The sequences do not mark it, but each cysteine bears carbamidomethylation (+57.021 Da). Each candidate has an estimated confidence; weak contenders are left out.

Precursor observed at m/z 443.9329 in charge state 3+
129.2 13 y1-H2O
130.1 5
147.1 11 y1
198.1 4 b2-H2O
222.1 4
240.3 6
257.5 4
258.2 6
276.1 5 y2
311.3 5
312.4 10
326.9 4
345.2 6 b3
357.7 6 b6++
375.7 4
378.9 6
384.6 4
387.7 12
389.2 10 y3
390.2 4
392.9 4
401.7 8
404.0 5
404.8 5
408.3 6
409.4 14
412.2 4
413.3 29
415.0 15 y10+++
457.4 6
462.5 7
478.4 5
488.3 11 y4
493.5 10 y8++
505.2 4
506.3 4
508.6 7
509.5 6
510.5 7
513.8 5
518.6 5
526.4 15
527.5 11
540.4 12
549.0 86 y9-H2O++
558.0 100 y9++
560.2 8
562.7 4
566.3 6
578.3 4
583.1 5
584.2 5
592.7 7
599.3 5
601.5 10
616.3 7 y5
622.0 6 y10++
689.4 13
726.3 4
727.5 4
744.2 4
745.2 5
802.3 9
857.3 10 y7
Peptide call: SKEKLQQVLEK
Certainty: secure, 99%
Matched intensity: 47% | Bonds covered: 9 of 10 | Source protein: Saccharopine dehydrogenase-like oxidoreductase (Sccpdh, Q8R127) | Organism: Mus musculus | Order not shown by the fragments: L5-Q6

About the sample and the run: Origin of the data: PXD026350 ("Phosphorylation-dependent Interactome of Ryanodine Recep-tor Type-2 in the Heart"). The sample originates from Mus musculus. The sample: material: heart ventricle lysate. Protease: trypsin. Note that the data were acquired on LTQ Orbitrap Discovery with CID fragmentation. Expect fragment mass errors of up to 0.5 m/z.